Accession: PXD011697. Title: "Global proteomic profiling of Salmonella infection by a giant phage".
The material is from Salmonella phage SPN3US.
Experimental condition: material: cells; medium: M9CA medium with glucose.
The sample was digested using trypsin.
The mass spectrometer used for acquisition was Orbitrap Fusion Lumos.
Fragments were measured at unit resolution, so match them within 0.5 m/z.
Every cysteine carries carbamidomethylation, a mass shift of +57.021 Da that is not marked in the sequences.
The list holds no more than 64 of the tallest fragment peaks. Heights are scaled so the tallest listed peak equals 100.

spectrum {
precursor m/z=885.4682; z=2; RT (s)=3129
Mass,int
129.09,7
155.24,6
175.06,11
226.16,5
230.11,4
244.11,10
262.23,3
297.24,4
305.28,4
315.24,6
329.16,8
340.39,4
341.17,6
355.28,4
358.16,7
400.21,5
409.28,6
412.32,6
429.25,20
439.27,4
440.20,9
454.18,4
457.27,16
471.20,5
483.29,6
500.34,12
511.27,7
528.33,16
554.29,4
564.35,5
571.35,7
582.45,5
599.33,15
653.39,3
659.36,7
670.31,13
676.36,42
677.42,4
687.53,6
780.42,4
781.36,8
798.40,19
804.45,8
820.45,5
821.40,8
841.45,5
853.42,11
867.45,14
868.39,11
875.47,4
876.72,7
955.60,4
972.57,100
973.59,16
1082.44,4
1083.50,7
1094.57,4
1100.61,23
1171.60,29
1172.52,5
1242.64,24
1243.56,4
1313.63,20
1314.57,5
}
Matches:
* KDNVAAAQPAQPGLFSR, probability 99%
Modified residues: none | Formula: C77H124N24O24 | Intensity explained: 79% | Cleavages seen: 14 of 16 | Neutral mass: 1768.922 Da | Order not fixed by the main ion series: P12-L14
Peak identities:
* 175.06 = y1
* 226.16 = b2-H2O
* 244.11 = b2
* 262.23 = y2
* 341.17 = b3-NH3
* 358.16 = b3
* 409.28 = y3
* 429.25 = a4
* 439.27 = b4-H2O
* 440.20 = b4-NH3
* 457.27 = b4
* 500.34 = a5
* 511.27 = b5-NH3
* 528.33 = b5
* 571.35 = a6
* 599.33 = b6
* 653.39 = b7-NH3
* 659.36 = y6-NH3
* 670.31 = b7
* 676.36 = y6
* 677.42 = y6+i
* 780.42 = b8-H2O
* 781.36 = b8-NH3
* 798.40 = b8
* 804.45 = y7
* 821.40 = y16²⁺
* 867.45 = a9
* 875.47 = y8
* 972.57 = y9
* 973.59 = y9+i
* 1083.50 = y10-NH3
* 1094.57 = b11
* 1100.61 = y10
* 1171.60 = y11
* 1172.52 = y11+i
* 1242.64 = y12
* 1243.56 = y12+i
* 1313.63 = y13
* 1314.57 = y13+i